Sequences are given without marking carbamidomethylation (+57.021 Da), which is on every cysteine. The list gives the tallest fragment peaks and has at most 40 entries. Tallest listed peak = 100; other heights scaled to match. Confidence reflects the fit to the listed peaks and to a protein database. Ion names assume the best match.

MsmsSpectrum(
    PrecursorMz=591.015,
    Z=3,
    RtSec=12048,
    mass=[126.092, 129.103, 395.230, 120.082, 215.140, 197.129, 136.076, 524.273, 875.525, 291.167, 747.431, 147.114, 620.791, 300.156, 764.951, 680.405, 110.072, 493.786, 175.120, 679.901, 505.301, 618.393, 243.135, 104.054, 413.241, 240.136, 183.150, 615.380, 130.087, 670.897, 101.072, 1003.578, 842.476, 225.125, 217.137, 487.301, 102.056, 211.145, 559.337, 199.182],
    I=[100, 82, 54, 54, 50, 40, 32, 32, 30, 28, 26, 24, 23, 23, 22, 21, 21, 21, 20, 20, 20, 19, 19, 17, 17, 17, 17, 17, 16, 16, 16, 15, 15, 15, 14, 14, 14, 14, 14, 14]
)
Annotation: 101.072 (Q immonium); 102.056 (a1); 126.092 (K(ac)-NH3 immonium); 129.103 (y1-H2O); 130.087 (y1-NH3); 147.114 (y1); 215.140 (a2); 225.125 (b2-H2O); 243.135 (b2); 291.167 (y3); 300.156 (int(K[+42.0106]E)); 395.230 (b3-H2O); 413.241 (b3); 493.786 (y9-NH3^2); 505.301 (y5); 524.273 (b4-H2O); 615.380 (y11^2); 670.897 (y12-H2O^2); 679.901 (y12^2); 680.405 (y12^2 iso1); 747.431 (y7); 764.951 (y13^2); 875.525 (y8); 1003.578 (y9)
Top hit: ELK[+42.0106]ELIQKELTIGSK, 80% or [+42.0106]-ELKELIQKELTIGSK, 20%
Localization is not certain.
Precursor neutral mass: 1770.023 Da

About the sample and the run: The biological material was derived from Homo sapiens. Sample conditions: material: cell line; strain: OVCA433. Peptides were produced with trypsin as the protease. The technique used to fragment the peptides was HCD.